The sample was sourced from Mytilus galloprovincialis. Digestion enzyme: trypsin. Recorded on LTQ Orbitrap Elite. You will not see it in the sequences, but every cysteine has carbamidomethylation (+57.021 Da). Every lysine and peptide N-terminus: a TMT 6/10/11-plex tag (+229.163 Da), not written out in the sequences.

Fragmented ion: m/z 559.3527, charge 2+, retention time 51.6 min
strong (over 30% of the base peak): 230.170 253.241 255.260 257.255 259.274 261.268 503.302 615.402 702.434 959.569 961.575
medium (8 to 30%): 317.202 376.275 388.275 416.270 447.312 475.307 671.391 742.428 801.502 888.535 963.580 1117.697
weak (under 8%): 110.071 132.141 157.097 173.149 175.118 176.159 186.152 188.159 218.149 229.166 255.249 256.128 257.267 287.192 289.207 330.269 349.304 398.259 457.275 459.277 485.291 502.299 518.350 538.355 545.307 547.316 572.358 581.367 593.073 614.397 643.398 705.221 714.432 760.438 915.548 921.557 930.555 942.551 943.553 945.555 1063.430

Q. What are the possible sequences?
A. SVSPAAK
Match confidence: confident

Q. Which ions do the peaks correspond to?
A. 230.170: intact tag, 256.128: int. SPA, 289.207: a1, 317.202: b1, 376.275: y1, 388.275: a2, 398.259: b2-H2O, 416.270: b2, 447.312: y2, 475.307: a3, 485.291: b3-H2O, 503.302: b3, 518.350: y3, 615.402: y4, 643.398: a5, 671.391: b5, 702.434: y5, 714.432: a6, 742.428: b6, 801.502: y6, 1117.697: parent

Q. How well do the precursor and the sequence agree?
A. Calculation gives m/z 559.3527, hence an error of 0.0 ppm.